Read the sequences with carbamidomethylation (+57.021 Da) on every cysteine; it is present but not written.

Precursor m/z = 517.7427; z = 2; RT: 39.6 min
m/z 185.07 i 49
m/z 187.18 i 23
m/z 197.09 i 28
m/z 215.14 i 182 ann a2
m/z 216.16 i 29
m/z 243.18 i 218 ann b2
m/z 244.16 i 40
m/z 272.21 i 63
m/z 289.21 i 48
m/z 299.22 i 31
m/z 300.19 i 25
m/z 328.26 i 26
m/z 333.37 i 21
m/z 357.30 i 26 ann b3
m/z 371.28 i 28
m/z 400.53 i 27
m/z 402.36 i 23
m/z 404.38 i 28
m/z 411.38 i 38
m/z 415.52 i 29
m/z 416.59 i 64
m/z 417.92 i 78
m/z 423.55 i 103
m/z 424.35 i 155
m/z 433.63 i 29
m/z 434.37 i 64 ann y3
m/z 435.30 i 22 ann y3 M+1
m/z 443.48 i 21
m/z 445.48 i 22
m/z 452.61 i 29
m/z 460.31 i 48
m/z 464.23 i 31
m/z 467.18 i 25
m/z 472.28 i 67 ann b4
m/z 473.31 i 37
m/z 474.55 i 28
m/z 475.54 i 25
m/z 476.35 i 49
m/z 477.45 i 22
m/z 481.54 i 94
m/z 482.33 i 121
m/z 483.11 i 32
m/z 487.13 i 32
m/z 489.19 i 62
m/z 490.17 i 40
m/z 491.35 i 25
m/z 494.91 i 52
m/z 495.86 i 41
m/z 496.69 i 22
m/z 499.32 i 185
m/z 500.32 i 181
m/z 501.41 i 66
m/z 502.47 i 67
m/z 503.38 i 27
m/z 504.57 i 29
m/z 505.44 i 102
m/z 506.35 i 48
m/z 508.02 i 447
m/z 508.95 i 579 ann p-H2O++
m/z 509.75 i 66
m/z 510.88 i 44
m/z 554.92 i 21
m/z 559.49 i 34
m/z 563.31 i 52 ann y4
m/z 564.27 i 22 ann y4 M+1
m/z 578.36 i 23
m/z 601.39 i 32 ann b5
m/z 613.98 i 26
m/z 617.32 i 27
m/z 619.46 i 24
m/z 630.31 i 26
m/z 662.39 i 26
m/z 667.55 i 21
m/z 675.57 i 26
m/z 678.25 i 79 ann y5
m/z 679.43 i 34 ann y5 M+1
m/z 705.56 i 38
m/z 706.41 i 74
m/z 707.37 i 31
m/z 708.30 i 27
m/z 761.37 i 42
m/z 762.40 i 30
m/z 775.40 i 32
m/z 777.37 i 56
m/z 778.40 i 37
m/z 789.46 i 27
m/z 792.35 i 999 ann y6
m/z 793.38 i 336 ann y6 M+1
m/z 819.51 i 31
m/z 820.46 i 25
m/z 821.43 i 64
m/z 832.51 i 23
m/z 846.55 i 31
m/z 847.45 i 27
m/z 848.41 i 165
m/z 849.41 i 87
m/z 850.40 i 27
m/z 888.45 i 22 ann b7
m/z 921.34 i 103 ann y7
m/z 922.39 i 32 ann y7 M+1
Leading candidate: LENDETWK 99%
Modified residues: none
Elemental formula: C45H67N11O17
Cleavages seen: 6 of 7
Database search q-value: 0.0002
From protein: SLIT-ROBO Rho GTPase-activating protein 1 (CGI_10021472, K1Q0J3)
Protein positions: 406-413
Taxon: Magallana gigas
Order not fixed by the main ion series: T6-W7

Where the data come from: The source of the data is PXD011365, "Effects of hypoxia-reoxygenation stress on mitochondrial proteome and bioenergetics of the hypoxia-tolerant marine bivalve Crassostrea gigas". The biological source of the sample is Magallana gigas. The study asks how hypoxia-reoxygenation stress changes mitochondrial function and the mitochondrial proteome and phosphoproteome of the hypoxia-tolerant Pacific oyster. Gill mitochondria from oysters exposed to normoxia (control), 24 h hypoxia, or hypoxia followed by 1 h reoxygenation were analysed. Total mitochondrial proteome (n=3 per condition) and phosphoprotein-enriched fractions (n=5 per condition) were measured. Sample conditions: material: gill mitochondria; extract: phosphoprotein-enriched mitochondrial proteins. The protease used was trypsin. Acquired with CID fragmentation. Fragment m/z values are accurate only to about 0.5.